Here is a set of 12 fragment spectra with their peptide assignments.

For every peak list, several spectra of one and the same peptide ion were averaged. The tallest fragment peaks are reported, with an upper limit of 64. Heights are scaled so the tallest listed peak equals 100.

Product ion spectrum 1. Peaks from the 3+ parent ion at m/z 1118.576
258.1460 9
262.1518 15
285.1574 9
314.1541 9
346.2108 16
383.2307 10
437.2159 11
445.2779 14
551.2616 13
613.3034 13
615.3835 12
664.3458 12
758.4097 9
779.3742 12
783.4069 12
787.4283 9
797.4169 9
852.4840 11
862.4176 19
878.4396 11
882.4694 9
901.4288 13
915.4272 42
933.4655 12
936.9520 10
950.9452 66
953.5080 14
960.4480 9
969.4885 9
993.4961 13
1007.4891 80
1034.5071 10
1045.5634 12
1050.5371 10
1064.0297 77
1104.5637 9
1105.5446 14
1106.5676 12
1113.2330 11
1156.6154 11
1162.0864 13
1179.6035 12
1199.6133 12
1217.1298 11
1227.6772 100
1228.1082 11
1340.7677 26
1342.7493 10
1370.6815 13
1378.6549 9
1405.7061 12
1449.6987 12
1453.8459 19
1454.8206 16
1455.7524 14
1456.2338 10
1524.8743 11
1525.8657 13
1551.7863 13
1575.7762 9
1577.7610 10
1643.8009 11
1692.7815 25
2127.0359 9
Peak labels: {"346.2108": "y3 +AQK", "445.2779": "y4 +V", "615.3835": "y6 +AV", "787.4283": "y8 +GD", "1227.6772": "y12", "1340.7677": "y13 +I", "1453.8459": "y14 +I", "1524.8743": "y15 +A", "960.4480": "b9", "1378.6549": "b13", "1449.6987": "b14 +A", "1577.7610": "b16 +GA", "1692.7815": "b17 +D", "915.4272": "b18^2 +H", "950.9452": "b19^2 +A", "1007.4891": "b20^2 +I", "2127.0359": "b21 +I", "1064.0297": "b21^2", "1162.0864": "b23^2 +PV", "1405.7061": "b28^2", "258.1460": "y2-NH3", "437.2159": "int DHAI", "613.3034": "int PVMLGD", "1525.8657": "y15 M+1"}
Top candidate: Q(pyro)FRGQMSAAGFTLAGADHAIIPVMLGDAVVAQK - 0.90
Matched intensity: 57%; Backbone bonds with an ion: 15 of 32

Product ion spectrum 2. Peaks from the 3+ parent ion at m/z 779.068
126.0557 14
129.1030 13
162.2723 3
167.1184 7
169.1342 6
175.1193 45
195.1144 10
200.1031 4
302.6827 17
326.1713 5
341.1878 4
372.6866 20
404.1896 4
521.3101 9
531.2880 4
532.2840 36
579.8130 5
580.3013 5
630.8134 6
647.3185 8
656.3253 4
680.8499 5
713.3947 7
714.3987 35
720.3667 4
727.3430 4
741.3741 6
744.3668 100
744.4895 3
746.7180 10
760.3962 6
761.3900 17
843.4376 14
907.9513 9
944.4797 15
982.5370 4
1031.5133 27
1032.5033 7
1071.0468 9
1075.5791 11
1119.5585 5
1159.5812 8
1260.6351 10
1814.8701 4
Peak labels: {"175.1193": "y1 +R", "404.1896": "y3 +ND", "532.2840": "y4 +K", "647.3185": "y5 +D", "744.3668": "y6 +P", "372.6866": "y6^2", "843.4376": "y7 +V", "944.4797": "y8 +T", "1031.5133": "y9 +S", "1159.5812": "y10 +Q", "1260.6351": "y11 +T", "630.8134": "y11^2", "1814.8701": "y16", "907.9513": "y16^2", "1071.0468": "y19^2 +PTK", "746.7180": "y20^3 +P", "195.1144": "b2 +PP", "521.3101": "b5 +PTK", "1075.5791": "b10", "727.3430": "y6-NH3", "579.8130": "b11-H2O^2", "167.1184": "a2", "326.1713": "int PVE", "341.1878": "int PDK", "656.3253": "int PVETQT", "1032.5033": "y9 M+1"}
Top candidate: PPPTKPVETQTQSTVPDKNDR - 0.99
Matched intensity: 71%; Backbone bonds with an ion: 13 of 20

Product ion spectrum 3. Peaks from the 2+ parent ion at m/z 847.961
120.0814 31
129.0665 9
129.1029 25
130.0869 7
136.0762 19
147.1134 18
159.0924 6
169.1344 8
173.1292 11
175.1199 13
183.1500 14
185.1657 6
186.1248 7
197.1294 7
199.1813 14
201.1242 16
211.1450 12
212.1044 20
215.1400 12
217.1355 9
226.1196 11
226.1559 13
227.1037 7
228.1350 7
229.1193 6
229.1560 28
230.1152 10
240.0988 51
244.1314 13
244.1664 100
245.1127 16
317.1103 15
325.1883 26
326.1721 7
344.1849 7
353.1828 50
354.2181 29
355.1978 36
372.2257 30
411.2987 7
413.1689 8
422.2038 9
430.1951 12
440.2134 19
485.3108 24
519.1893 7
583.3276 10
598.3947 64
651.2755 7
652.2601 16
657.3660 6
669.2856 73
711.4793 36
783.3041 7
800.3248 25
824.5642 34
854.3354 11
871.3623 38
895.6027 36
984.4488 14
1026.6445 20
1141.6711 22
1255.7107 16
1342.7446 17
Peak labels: {"147.1134": "y1 +K", "244.1664": "y2 +P", "372.2257": "y3 +Q", "485.3108": "y4 +L", "598.3947": "y5 +L", "711.4793": "y6 +I", "824.5642": "y7 +L", "895.6027": "y8 +A", "1026.6445": "y9 +M", "1141.6711": "y10 +D", "1255.7107": "y11 +N", "1342.7446": "y12 +S", "240.0988": "b2 +Q(pyro)Q", "353.1828": "b3 +L", "440.2134": "b4 +S", "669.2856": "b6 +ND", "800.3248": "b7 +M", "871.3623": "b8 +A", "984.4488": "b9 +L", "129.1029": "y1-H2O", "130.0869": "y1-NH3", "226.1559": "y2-H2O", "354.2181": "y3-H2O", "355.1978": "y3-NH3", "422.2038": "b4-H2O", "651.2755": "b6-H2O", "652.2601": "b6-NH3", "783.3041": "b7-NH3", "854.3354": "b8-NH3", "212.1044": "a2", "325.1883": "a3", "173.1292": "int LS-CO", "201.1242": "int LS", "226.1196": "int QP", "317.1103": "int SND", "411.2987": "int ALIL", "430.1951": "int LSND"}
Top candidate: Q(pyro)QLSNDMALILLQPK - 0.99
Matched intensity: 76%; Backbone bonds with an ion: 13 of 14

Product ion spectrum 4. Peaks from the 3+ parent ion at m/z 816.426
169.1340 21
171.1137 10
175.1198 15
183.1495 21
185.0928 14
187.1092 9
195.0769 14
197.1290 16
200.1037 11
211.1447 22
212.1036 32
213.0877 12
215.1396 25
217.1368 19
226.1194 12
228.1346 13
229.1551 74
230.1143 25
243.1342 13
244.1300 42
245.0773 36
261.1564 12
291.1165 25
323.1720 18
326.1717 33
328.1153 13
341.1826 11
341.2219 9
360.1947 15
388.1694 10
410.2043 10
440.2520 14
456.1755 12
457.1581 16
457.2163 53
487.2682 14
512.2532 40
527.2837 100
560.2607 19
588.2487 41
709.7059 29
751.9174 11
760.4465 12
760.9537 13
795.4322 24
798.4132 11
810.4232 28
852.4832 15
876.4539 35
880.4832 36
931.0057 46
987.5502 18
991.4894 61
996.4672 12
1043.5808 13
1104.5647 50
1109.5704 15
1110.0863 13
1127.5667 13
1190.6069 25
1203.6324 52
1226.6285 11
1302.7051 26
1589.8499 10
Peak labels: {"261.1564": "y3 +GGK", "876.4539": "y9", "991.4894": "y10 +D", "1104.5647": "y11 +L", "1203.6324": "y12 +V", "1302.7051": "y13 +V", "751.9174": "y15^2 +SL", "1589.8499": "y16 +S", "795.4322": "y16^2", "880.4832": "y18^2 +GL", "931.0057": "y19^2 +T", "987.5502": "y20^2 +L", "1109.5704": "y22^2 +DE", "230.1143": "b2 +QT", "187.1092": "y2-NH3", "244.1300": "y3-NH3", "212.1036": "b2-H2O", "213.0877": "b2-NH3", "328.1153": "b3-NH3", "456.1755": "b4-H2O", "457.1581": "b4-NH3", "1127.5667": "b11-H2O", "1226.6285": "b12-H2O", "810.4232": "parent-H2O^3", "171.1137": "int GL", "197.1290": "int LT-H2O", "215.1396": "int LT", "243.1342": "int EL", "245.0773": "int DE", "1110.0863": "y22^2 M+1"}
Top candidate: QTDELTGLSSLVVLDSAERTAGGK - 0.99
Matched intensity: 48%; Backbone bonds with an ion: 12 of 23

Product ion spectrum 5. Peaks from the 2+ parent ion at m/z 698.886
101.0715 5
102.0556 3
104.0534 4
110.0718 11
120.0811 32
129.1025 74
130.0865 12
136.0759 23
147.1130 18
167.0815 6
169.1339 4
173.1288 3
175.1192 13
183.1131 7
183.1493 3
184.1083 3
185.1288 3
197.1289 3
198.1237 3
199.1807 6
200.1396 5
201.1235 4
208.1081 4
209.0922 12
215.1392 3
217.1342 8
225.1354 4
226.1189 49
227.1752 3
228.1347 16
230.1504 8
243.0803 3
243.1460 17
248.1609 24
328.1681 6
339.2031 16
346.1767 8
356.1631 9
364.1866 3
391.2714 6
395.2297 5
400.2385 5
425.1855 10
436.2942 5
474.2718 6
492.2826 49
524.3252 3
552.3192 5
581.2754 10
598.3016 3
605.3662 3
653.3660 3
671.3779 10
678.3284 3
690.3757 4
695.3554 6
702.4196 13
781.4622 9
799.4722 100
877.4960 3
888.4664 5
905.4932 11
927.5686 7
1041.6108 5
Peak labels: {"147.1130": "y1 +K", "248.1609": "y2 +T", "395.2297": "y3 +F", "492.2826": "y4 +P", "605.3662": "y5 +L", "702.4196": "y6 +P", "799.4722": "y7 +P", "400.2385": "y7^2", "927.5686": "y8 +K", "1041.6108": "y9 +N", "243.0803": "b2 +Q(pyro)M", "356.1631": "b3 +L", "598.3016": "b5 +NK", "695.3554": "b6 +P", "905.4932": "b8 +PL", "129.1025": "y1-H2O", "130.0865": "y1-NH3", "230.1504": "y2-H2O", "474.2718": "y4-H2O", "781.4622": "y7-H2O", "581.2754": "b5-NH3", "678.3284": "b6-NH3", "888.4664": "b8-NH3", "328.1681": "a3", "877.4960": "a8", "690.3757": "parent-NH3^2", "200.1396": "int LN-CO", "228.1347": "int LN", "243.1460": "int NK", "346.1767": "int PFT", "436.2942": "int KPPL", "552.3192": "int PPLPF", "653.3660": "int PPLPFT", "104.0534": "Imm-M", "120.0811": "Imm-F"}
Top candidate: Q(pyro)MLNKPPLPFTK - 0.99
Matched intensity: 68%; Backbone bonds with an ion: 10 of 11

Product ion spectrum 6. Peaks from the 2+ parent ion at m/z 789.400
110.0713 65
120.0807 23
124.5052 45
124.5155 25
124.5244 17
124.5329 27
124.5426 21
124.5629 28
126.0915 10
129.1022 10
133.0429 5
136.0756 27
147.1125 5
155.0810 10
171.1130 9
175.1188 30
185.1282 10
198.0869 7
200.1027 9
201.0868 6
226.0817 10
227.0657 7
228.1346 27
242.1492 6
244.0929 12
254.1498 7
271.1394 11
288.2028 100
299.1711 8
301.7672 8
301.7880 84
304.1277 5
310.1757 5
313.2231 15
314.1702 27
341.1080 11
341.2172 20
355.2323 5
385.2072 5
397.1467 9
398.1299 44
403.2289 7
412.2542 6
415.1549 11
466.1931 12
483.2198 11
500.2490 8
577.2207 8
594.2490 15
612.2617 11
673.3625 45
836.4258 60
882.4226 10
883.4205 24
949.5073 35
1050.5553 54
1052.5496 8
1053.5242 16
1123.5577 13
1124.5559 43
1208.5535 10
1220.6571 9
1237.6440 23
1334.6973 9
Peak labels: {"175.1188": "y1 +R", "288.2028": "y2 +I", "403.2289": "y3 +D", "673.3625": "y6 +GNV", "836.4258": "y7 +Y", "949.5073": "y8 +L", "1050.5553": "y9 +T", "1220.6571": "y11 +GL", "1334.6973": "y12 +N", "244.0929": "b2 +QD", "415.1549": "b4 +NG", "226.0817": "b2-H2O", "227.0657": "b2-NH3", "341.1080": "b3-NH3", "397.1467": "b4-H2O", "398.1299": "b4-NH3", "612.2617": "b6-NH3", "271.1394": "int GNV", "136.0756": "Imm-Y"}
Top candidate: QDNGLTLYGNVDIR - 0.99
Matched intensity: 40%; Backbone bonds with an ion: 10 of 13

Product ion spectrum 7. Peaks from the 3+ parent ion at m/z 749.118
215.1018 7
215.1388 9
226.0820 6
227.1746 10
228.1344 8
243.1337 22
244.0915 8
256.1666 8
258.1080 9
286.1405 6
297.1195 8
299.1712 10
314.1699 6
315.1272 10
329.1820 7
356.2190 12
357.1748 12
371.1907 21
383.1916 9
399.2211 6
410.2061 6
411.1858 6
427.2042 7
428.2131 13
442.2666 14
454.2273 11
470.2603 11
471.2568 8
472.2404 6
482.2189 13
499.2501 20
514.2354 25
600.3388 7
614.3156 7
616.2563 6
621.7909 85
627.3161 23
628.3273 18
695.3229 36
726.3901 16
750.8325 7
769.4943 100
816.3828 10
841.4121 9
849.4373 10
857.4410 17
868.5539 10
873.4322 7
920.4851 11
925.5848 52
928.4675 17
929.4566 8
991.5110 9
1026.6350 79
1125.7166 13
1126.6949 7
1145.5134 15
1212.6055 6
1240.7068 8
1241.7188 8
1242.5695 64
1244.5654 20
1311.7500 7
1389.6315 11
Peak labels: {"769.4943": "y7", "868.5539": "y8 +V", "925.5848": "y9 +G", "1026.6350": "y10 +T", "1125.7166": "y11 +V", "1240.7068": "y12 +D", "1311.7500": "y13 +A", "256.1666": "int LAA", "258.1080": "int AAD", "286.1405": "int ADV", "357.1748": "int AADV", "371.1907": "int LAAD", "1241.7188": "y12 M+1"}
Top candidate: Q(pyro)KLVAARLAADVTGVPTLLVAR - 0.90
Matched intensity: 32%; Backbone bonds with an ion: 7 of 21

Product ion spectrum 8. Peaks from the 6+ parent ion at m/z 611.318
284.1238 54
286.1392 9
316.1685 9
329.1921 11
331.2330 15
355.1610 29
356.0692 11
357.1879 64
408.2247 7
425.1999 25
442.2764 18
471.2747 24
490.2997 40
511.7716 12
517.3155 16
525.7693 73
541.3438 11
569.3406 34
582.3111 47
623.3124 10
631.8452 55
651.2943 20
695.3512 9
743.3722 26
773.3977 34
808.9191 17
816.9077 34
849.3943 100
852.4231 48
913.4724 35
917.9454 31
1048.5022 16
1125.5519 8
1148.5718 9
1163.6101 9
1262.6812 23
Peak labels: {"331.2330": "y3 +LAK", "517.3155": "y4 +W", "1125.5519": "y9", "743.3722": "y12^2 +GFR", "816.9077": "y13^2 +F", "852.4231": "y14^2 +A", "917.9454": "y15^2 +M", "357.1879": "b3 +RAE", "569.3406": "b5 +IV", "913.4724": "b9", "525.7693": "b10^2 +H", "1163.6101": "b11 +I", "582.3111": "b11^2", "1262.6812": "b12 +V", "631.8452": "b12^2", "773.3977": "b15^2 +PAD", "808.9191": "b16^2 +A", "329.1921": "a3", "541.3438": "a5", "284.1238": "int PAD", "286.1392": "int DAV", "316.1685": "int IMA", "355.1610": "int PADA"}
Top candidate: RAEIVAGSEHIVPADAVIMAFGFRPHNMEWLAK - 0.90
Matched intensity: 70%; Backbone bonds with an ion: 15 of 32

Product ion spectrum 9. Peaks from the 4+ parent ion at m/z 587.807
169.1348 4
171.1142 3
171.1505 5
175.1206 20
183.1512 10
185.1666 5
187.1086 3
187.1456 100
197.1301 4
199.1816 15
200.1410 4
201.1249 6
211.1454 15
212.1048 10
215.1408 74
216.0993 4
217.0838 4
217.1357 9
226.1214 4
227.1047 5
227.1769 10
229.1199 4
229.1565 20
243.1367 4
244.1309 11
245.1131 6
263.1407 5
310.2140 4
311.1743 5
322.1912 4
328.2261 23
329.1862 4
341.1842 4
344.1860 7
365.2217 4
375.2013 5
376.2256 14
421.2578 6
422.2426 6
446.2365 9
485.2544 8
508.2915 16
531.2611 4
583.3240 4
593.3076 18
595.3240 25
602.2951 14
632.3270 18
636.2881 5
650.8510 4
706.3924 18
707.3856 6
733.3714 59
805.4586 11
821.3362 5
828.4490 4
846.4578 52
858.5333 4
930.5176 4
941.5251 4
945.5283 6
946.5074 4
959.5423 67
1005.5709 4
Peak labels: {"175.1206": "y1 +R", "375.2013": "y3 +AE", "446.2365": "y4 +A", "593.3076": "y5 +F", "706.3924": "y6 +L", "805.4586": "y7 +V", "1005.5709": "y9 +SL", "531.2611": "b4", "602.2951": "b5 +A", "707.3856": "y13-H2O^2"}
Top candidate: Q(pyro)KQYAPMSVAQQSLVLFAAER - 0.90
Matched intensity: 13%; Backbone bonds with an ion: 9 of 20

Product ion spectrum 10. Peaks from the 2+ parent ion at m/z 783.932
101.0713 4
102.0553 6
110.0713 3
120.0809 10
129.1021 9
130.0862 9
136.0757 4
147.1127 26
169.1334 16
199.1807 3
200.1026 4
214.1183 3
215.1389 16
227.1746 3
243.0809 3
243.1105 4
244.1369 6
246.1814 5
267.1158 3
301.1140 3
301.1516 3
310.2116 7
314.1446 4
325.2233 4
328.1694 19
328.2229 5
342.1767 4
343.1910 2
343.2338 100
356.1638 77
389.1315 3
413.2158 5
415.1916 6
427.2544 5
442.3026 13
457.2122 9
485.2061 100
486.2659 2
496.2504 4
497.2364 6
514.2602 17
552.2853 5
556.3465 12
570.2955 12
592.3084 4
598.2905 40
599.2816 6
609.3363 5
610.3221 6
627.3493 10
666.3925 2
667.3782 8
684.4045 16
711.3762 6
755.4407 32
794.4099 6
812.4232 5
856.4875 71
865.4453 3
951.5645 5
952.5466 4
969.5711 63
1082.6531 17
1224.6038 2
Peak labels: {"147.1127": "y1 +K", "246.1814": "y2 +V", "343.2338": "y3 +P", "442.3026": "y4 +V", "556.3465": "y5 +N", "684.4045": "y6 +Q", "755.4407": "y7 +A", "856.4875": "y8 +T", "969.5711": "y9 +L", "1082.6531": "y10 +I", "243.0809": "b2 +Q(pyro)M", "356.1638": "b3 +L", "485.2061": "b4 +E", "598.2905": "b5 +I", "711.3762": "b6 +L", "812.4232": "b7 +T", "129.1021": "y1-H2O", "130.0862": "y1-NH3", "325.2233": "y3-H2O", "667.3782": "y6-NH3", "951.5645": "y9-H2O", "952.5466": "y9-NH3", "794.4099": "b7-H2O", "865.4453": "b8-H2O", "328.1694": "a3", "457.2122": "a4", "570.2955": "a5", "199.1807": "int IL-CO", "200.1026": "int AQ", "214.1183": "int NV", "215.1389": "int LT", "227.1746": "int IL", "243.1105": "int QN", "301.1516": "int TAQ", "310.2116": "int ILT-H2O", "314.1446": "int AQN", "328.2229": "int ILT", "342.1767": "int QNV", "413.2158": "int AQNV", "415.1916": "int TAQN", "101.0713": "Imm-Q", "102.0553": "Imm-E"}
Top candidate: Q(pyro)MLEILTAQNVPVK - 0.99
Matched intensity: 86%; Backbone bonds with an ion: 12 of 13

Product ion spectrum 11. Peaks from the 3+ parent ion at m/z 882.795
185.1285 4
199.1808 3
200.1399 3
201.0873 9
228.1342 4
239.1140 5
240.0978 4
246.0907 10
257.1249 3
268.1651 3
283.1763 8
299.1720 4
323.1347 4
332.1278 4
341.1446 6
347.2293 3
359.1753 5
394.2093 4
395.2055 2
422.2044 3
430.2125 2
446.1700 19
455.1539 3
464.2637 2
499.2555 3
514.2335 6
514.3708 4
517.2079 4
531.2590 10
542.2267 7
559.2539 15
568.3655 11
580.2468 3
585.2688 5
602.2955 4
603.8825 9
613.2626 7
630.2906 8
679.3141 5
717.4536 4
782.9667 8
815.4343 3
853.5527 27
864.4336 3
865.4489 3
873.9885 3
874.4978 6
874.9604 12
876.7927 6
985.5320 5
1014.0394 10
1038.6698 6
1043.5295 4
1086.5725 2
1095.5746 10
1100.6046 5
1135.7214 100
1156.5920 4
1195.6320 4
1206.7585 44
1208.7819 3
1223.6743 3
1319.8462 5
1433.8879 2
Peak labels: {"347.2293": "y3 +SIK", "985.5320": "y17^2", "1014.0394": "y18^2 +G", "1095.5746": "y19^2 +Y", "1195.6320": "y21^2 +TV", "257.1249": "b2 +QQ", "1086.5725": "y19-H2O^2", "239.1140": "b2-H2O", "240.0978": "b2-NH3", "341.1446": "b3-NH3", "602.2955": "b5-H2O", "876.7927": "parent-H2O^3"}
Top candidate: QQTVYGPLMEYIADNRIHAVSIK - 0.90
Matched intensity: 12%; Backbone bonds with an ion: 5 of 22

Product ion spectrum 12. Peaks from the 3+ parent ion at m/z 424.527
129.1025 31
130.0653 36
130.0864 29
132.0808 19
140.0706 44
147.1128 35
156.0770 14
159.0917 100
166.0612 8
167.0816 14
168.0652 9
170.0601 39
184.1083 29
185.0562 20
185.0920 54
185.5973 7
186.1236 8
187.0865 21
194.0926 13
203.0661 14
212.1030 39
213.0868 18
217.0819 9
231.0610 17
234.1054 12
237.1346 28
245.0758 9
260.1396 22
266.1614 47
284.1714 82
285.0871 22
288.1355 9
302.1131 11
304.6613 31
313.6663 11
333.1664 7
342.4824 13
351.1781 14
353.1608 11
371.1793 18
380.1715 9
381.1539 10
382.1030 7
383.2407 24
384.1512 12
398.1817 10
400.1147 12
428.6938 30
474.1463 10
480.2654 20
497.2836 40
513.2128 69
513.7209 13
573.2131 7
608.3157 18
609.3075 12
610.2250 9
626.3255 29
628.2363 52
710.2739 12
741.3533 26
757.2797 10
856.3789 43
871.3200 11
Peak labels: {"147.1128": "y1 +K", "284.1714": "y2 +H", "383.2407": "y3 +V", "497.2836": "y4 +N", "626.3255": "y5 +E", "313.6663": "y5^2", "741.3533": "y6 +D", "371.1793": "y6^2", "856.3789": "y7 +D", "428.6938": "y7^2", "129.1025": "y1-H2O", "130.0864": "y1-NH3", "266.1614": "y2-H2O", "608.3157": "y5-H2O", "304.6613": "y5-H2O^2", "212.1030": "b2-H2O", "213.0868": "b2-NH3", "398.1817": "b3-H2O", "513.2128": "b4-H2O", "628.2363": "b5-H2O", "757.2797": "b6-H2O", "871.3200": "b7-H2O", "203.0661": "int DD-CO", "217.0819": "int DE-CO", "231.0610": "int DD", "237.1346": "int VH", "245.0758": "int DE", "260.1396": "int TW-CO", "288.1355": "int TW", "302.1131": "int WD", "351.1781": "int NVH", "474.1463": "int DDEN", "159.0917": "Imm-W"}
Top candidate: QTWDDENVHK - 0.99
Matched intensity: 64%; Backbone bonds with an ion: 7 of 9

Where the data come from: The sample was obtained from Escherichia coli. The experiment used HCD for fragmentation.